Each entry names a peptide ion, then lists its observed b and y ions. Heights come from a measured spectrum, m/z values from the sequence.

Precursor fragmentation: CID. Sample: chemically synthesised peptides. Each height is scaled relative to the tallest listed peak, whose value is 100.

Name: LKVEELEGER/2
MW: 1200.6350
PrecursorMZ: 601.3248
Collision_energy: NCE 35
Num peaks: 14
175.119 1 y1
242.186 19 b2
341.255 11 b3
361.183 14 y3
470.297 5 b4
490.226 12 y4
514.269 1 b9++
544.783 25 y9++
712.424 5 b6
732.352 19 y6
841.467 6 b7
861.395 53 y7
960.463 100 y8
1027.531 4 b9

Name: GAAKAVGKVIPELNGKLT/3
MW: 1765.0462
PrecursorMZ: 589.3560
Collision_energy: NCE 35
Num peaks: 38
200.103 6 b3
233.150 8 y2
323.200 1 y6++
328.198 5 b4
342.214 4 b8++
361.245 1 y3
391.748 15 b9++
399.235 12 b5
418.266 8 y4
436.248 100 y8++
448.290 77 b10++
492.790 15 y9++
496.816 15 b11++
498.303 34 b6
532.309 8 y5
542.324 2 y10++
555.325 19 b7
561.338 15 b12++
617.880 10 b13++
634.882 4 y12++
645.393 11 y6
674.901 15 b14++
683.420 25 b8
684.417 24 y13++
703.412 14 b15++
719.935 42 y14++
767.459 86 b16++
774.436 6 y7
782.488 17 b9
783.983 11 y15++
819.501 3 y16++
824.001 34 b17++
855.020 9 y17++
871.488 99 y8
895.572 74 b10
984.572 5 y9
1083.641 2 y10
1234.752 2 b13

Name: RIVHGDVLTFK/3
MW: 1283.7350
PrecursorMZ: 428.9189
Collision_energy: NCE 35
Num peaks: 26
147.113 12 y1
185.134 4 b3++
253.664 63 b4++
270.192 4 b2
282.174 16 b5++
294.181 12 y2
304.194 3 y5++
339.688 100 b6++
369.261 76 b3
389.222 47 b7++
390.219 20 y7++
395.229 16 y3
445.764 24 b8++
458.748 15 y8++
496.288 27 b9++
506.320 12 b4
508.313 25 y4
563.341 1 b5
564.824 3 y10++
569.822 12 b10++
607.381 19 y5
678.368 7 b6
722.408 11 y6
777.437 5 b7
779.430 47 y7
890.521 3 b8

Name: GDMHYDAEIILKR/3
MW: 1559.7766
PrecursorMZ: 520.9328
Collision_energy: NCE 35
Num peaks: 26
175.119 12 y1
265.195 22 y4++
303.214 22 y2
304.096 9 b3
321.737 97 y5++
360.126 6 b6++
386.258 6 y6++
395.645 6 b7++
416.298 100 y3
421.777 56 y7++
441.155 12 b4
460.166 9 b8++
479.290 22 y8++
529.382 75 y4
560.822 94 y9++
604.218 6 b5
629.351 91 y10++
642.466 25 y5
694.871 22 y11++
719.245 25 b6
771.509 3 y6
790.282 12 b7
842.546 6 y7
919.325 69 b8
1032.409 28 b9
1145.493 6 b10

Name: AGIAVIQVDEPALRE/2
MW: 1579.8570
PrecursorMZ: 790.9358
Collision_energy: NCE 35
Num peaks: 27
242.150 3 b3
304.162 15 y2
313.187 9 b4
412.255 30 b5
417.246 5 y3
488.283 3 y4
525.340 24 b6
585.336 100 y5
634.846 6 y11++
653.398 25 b7
670.364 6 y12++
714.378 38 y6
717.409 74 b14++
726.906 3 y13++
752.466 48 b8
755.417 3 y14++
829.405 77 y7
867.493 25 b9
928.473 56 y8
996.536 64 b10
1056.532 74 y9
1093.589 2 b11
1164.626 5 b12
1169.616 61 y10
1268.684 13 y11
1277.710 22 b13
1339.722 3 y12

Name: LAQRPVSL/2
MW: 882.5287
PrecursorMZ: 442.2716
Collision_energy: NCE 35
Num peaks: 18
132.102 6 y1
185.128 35 b2
219.134 39 y2
283.674 2 b5++
313.187 10 b3
318.202 1 y3
333.208 6 b6++
350.211 42 y6++
376.724 64 b7++
385.730 14 y7++
415.255 31 y4
469.288 32 b4
566.341 1 b5
571.356 35 y5
665.409 61 b6
699.415 100 y6
752.441 21 b7
770.452 16 y7

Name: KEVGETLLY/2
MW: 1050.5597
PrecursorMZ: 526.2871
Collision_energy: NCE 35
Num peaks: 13
182.081 38 y1
295.165 18 y2
357.213 6 b3
379.208 4 b7++
408.249 2 y3
435.750 34 b8++
509.297 19 y4
543.277 19 b5
644.325 4 b6
695.361 5 y6
757.409 34 b7
794.429 3 y7
870.493 100 b8

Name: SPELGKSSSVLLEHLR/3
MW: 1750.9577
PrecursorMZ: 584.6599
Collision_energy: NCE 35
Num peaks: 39
175.119 4 y1
185.092 8 b2
213.135 6 y3++
288.203 12 y2
314.135 23 b3
334.198 23 y5++
390.740 31 y6++
425.262 50 y3
427.219 21 b4
437.219 2 b9++
440.274 4 y7++
484.240 10 b5
486.753 12 b10++
527.306 19 y9++
543.295 23 b11++
554.305 96 y4
570.822 17 y10++
599.838 4 b12++
612.335 8 b6
634.870 35 y11++
663.380 98 y12++
664.359 15 b13++
667.389 100 y5
699.367 8 b7
719.922 81 y13++
732.888 19 b14++
780.473 48 y6
784.444 60 y14++
786.399 4 b8
789.430 21 b15++
832.970 8 y15++
873.431 10 b9
879.541 6 y7
966.573 4 y8
972.500 38 b10
1085.584 15 b11
1140.637 4 y10
1198.668 4 b12
1327.710 4 b13

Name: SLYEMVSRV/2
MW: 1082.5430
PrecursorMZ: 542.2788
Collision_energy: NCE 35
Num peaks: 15
201.123 4 b2
274.187 4 y2
361.219 9 y3
364.187 3 b3
442.221 15 y7++
460.288 14 y4
483.739 100 b8++
493.229 8 b4
591.328 8 y5
624.270 4 b5
720.371 8 y6
723.338 5 b6
810.370 3 b7
883.434 12 y7
966.471 19 b8

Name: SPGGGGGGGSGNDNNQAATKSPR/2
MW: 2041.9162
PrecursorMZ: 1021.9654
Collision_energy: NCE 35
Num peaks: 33
359.204 26 y3
487.299 7 y4
588.346 42 y5
658.321 6 y12++
659.383 17 y6
730.421 27 y7
758.859 8 y15++
787.369 5 y16++
842.339 13 b12
844.391 5 y18++
858.479 10 y8
872.901 6 y19++
886.383 4 b21++
901.412 44 y20++
929.923 100 y21++
934.910 3 b22++
957.366 53 b13
972.522 10 y9
978.449 6 y22++
1071.409 4 b14
1086.565 64 y10
1201.592 3 y11
1313.510 4 b16
1315.635 12 y12
1372.656 14 y13
1455.584 7 b18
1459.688 7 y14
1556.632 4 b19
1573.731 7 y16
1630.753 5 y17
1684.727 16 b20
1801.817 3 y20
1858.839 8 y21

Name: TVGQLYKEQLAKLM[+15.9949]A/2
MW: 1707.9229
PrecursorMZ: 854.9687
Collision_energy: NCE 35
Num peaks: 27
350.174 10 y3
386.203 3 b4
395.728 2 y7++
460.248 5 b8++
478.269 20 y4
499.287 4 b5
524.297 1 y9++
549.307 14 y5
580.819 5 b10++
605.829 5 y10++
616.338 5 b11++
662.391 18 y6
680.385 10 b12++
726.400 12 y12++
736.927 53 b13++
754.911 36 y13++
790.449 27 y7
804.445 7 y14++
810.445 100 b14++
919.488 21 b8
1047.547 33 b9
1160.631 24 b10
1210.650 20 y10
1231.668 40 b11
1323.734 9 y11
1359.763 21 b12
1472.847 5 b13

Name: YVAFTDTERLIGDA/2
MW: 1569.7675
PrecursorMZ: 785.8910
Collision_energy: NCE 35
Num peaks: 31
262.103 4 y3
263.139 8 b2
334.176 7 b3
375.187 8 y4
387.211 1 y7++
437.735 1 y8++
481.245 5 b4
488.271 6 y5
495.249 2 y9++
542.259 63 b9++
582.292 8 b5
598.801 63 b10++
619.307 3 y11++
644.373 10 y6
654.825 12 y12++
655.343 57 b11++
683.854 14 b12++
697.319 87 b6
741.367 100 b13++
773.415 9 y7
798.367 2 b7
874.463 9 y8
927.409 4 b8
989.490 12 y9
1083.510 15 b9
1090.537 22 y10
1196.595 38 b10
1237.606 12 y11
1308.643 20 y12
1309.679 43 b11
1366.700 4 b12

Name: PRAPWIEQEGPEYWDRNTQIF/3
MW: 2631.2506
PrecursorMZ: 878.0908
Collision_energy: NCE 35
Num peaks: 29
279.170 2 y2
540.267 2 y8++
554.283 3 b9++
582.793 3 b10++
608.330 2 b5
695.841 5 b12++
721.414 5 b6
734.846 2 y11++
763.357 5 y12++
777.373 11 b13++
778.421 5 y6
827.878 1 y13++
850.457 5 b7
893.448 4 y7
927.926 7 b15++
956.429 1 y15++
978.516 2 b8
1005.977 2 b16++
1062.998 5 b17++
1079.527 5 y8
1106.011 5 y17++
1107.558 5 b9
1113.522 8 b18++
1164.580 5 b10
1177.551 100 b19++
1190.056 2 y19++
1234.093 15 b20++
1242.590 2 y9
1525.707 1 y12

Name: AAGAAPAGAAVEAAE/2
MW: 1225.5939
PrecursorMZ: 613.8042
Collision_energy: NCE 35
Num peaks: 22
200.103 5 b3
219.098 13 y2
271.140 23 b4
290.135 9 y3
342.177 45 b5
419.177 37 y4
439.230 3 b6
510.267 12 b7
518.246 25 y5
567.289 8 b8
589.283 55 y6
638.326 69 b9
660.320 4 y7
709.363 28 b10
717.341 11 y8
788.378 3 y9
808.431 61 b11
885.431 100 y10
937.474 36 b12
956.468 55 y11
1008.511 53 b13
1079.548 81 b14